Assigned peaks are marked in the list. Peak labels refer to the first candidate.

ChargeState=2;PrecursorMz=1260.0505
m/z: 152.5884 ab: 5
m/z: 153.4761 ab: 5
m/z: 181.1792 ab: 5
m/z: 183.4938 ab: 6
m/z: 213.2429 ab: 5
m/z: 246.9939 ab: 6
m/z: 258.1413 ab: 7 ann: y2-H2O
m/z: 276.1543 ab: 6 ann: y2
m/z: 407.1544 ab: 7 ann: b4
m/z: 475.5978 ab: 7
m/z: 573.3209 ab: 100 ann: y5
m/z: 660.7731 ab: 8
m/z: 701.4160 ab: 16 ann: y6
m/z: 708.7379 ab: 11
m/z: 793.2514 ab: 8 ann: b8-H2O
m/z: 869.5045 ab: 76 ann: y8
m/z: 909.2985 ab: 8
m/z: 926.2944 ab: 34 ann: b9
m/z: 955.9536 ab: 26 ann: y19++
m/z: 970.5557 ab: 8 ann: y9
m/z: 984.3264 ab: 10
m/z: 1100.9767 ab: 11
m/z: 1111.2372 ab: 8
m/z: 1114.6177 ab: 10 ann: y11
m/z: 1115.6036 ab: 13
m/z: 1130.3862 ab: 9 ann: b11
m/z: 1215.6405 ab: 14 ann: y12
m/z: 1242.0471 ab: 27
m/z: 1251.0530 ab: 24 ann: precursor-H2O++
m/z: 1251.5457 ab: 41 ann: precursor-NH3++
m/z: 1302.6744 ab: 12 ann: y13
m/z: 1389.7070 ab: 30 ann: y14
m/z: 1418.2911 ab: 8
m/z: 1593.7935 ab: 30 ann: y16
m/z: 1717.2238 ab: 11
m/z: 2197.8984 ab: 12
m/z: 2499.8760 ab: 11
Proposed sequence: FGDSSDSDN(+0.98)GFSSTGSTPAKPTVEK
Confidence: 0.99
Alternatives: n/a
Modified residues: deamidation on N9
Theoretical neutral mass: 2518.0983 Da
Error: -4.7 ppm
Backbone bonds with an ion: 12 of 24
Source protein: m7GpppN-mRNA hydrolase (DCP2, Q8IU60)
Order not fixed by the main ion series: F1-S4, S5-D6, S7-N9, G10-F11, G15-S16, P18-A19, P21-V23, E24-K25

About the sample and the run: Sample: Homo sapiens. Digestion was done with trypsin. The peptide ions were fragmented by HCD.